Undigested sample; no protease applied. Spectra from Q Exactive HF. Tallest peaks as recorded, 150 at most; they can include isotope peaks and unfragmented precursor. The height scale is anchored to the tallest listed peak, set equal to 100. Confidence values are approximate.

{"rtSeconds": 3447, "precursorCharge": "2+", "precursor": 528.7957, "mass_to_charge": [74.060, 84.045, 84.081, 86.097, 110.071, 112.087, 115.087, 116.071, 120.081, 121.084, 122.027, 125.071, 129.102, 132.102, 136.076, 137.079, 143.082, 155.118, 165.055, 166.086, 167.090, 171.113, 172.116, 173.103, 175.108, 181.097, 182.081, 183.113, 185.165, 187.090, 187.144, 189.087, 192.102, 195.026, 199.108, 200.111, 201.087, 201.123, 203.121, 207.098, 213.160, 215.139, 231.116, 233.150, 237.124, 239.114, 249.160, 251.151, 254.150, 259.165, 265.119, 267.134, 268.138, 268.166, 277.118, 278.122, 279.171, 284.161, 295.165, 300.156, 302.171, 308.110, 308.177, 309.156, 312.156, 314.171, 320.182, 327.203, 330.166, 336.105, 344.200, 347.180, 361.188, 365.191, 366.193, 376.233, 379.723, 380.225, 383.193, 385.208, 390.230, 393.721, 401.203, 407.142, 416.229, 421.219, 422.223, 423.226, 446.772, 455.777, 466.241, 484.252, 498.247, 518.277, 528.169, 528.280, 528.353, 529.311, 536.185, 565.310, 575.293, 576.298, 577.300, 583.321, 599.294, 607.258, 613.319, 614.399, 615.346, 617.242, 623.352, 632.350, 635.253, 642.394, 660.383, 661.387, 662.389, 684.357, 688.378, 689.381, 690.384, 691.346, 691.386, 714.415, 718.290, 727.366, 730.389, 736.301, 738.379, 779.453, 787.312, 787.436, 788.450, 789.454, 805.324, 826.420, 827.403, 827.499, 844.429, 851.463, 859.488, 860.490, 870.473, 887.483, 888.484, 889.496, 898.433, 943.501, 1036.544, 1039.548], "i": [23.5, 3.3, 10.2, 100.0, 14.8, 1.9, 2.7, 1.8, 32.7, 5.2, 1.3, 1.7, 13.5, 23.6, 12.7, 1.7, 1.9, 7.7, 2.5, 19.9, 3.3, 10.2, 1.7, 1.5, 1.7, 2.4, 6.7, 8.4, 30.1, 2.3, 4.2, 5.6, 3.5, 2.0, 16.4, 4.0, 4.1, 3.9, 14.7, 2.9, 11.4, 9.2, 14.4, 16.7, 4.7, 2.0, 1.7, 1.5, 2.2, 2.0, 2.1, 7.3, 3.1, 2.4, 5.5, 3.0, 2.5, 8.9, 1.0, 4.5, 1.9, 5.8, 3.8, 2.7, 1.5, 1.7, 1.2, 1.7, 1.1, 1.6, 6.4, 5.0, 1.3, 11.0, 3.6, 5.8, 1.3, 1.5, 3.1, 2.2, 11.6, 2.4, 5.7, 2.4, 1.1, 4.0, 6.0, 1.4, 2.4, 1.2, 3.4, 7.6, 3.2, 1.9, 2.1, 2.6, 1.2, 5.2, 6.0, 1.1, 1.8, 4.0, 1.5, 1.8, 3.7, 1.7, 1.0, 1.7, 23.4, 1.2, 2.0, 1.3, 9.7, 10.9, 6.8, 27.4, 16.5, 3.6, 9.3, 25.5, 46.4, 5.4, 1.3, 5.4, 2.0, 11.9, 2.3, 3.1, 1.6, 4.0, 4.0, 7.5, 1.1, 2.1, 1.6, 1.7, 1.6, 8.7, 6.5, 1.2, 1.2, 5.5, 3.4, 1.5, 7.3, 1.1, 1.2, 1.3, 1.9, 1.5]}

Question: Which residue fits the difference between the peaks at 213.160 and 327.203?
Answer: The match is asparagine (N): gap 114.043, residue mass 114.043.

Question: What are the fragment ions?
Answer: 132.10 (y1) | 484.25 (y4) | 583.32 (y5) | 730.39 (y6) | 844.43 (y7) | 943.50 (y8) | 213.16 (b2) | 327.20 (b3) | 330.17 (y3-NH3) | 466.24 (y4-H2O) | 565.31 (y5-H2O) | 826.42 (y7-H2O) | 827.40 (y7-NH3) | 185.17 (a2) | 361.19 (internal VNF) | 498.25 (internal NFVH) | 74.06 (immonium T) | 86.10 (immonium L/I) | 110.07 (immonium H) | 120.08 (immonium F) | 121.08 (immonium F iso1)

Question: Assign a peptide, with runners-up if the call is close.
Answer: IVNFVHTNL - very high, 98%

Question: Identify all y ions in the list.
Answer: y1, y4, y5, y6, y7 and y8.